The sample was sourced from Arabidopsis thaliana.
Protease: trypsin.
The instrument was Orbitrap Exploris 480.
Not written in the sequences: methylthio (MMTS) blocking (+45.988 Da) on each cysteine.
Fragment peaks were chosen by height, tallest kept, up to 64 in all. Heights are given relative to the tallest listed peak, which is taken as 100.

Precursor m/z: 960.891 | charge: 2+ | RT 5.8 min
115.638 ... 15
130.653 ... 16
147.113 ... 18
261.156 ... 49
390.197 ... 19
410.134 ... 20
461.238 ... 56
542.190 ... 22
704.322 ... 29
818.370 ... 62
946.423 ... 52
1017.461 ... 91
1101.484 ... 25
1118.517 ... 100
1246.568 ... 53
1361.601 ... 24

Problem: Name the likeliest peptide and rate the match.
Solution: GADDSNDGATAQNNEAENK (prob. 0.99)

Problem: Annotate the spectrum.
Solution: y10 at 1118.517, y9 at 1017.461, y7 at 818.370, y4 at 461.238, y12 at 1246.568, y8 at 946.423, y2 at 261.156, y6 at 704.322, y10-NH3 at 1101.484, y13 at 1361.601, b6-H2O at 542.190, y3 at 390.197, y1 at 147.113

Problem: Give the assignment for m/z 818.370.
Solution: m/z 818.370 is identified as y7, representing the last 7 residues (NNEAENK), charge 1+.

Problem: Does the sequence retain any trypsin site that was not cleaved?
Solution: No missed sites.

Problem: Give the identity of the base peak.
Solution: The signal at m/z 1118.517 corresponds to y10, namely the last 10 residues (TAQNNEAENK), charge 1+.

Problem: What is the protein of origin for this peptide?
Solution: Pre-mRNA-processing protein 40A (PRP40A, B6EUA9), residues 358 to 376 (other genes whose proteins hold it: 1).